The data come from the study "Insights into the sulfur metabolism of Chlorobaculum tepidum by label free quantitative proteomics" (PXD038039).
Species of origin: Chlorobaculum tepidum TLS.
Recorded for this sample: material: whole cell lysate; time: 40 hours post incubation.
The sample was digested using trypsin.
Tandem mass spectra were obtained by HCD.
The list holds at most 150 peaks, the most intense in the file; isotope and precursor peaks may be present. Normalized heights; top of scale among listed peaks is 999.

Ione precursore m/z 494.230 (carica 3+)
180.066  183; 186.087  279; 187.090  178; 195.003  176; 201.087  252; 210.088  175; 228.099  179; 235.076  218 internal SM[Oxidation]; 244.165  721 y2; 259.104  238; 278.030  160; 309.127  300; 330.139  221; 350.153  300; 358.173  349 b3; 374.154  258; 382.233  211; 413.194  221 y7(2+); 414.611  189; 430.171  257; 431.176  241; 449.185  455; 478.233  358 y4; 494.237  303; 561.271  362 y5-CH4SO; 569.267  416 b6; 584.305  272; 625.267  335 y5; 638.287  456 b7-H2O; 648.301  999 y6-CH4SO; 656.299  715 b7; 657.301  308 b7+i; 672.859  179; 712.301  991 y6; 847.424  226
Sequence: KNDPGGSLSM[Oxidation]SM[Oxidation]PK
Confidence: very high, 99%
Mods: oxidation on M10 and oxidation on M12
Explained intensity: 55%
Cleavages seen: 7 of 13
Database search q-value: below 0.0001
Source protein: N-acetylmuramoyl-L-alanine amidase (CT1225, Q8KD30)
Protein positions: 235-248
Protein's organism: Chlorobaculum tepidum
Measured neutral mass: 1479.668 Da
Order not shown by the fragments: K1-D3, P4-G6, S11-M12, P13-K14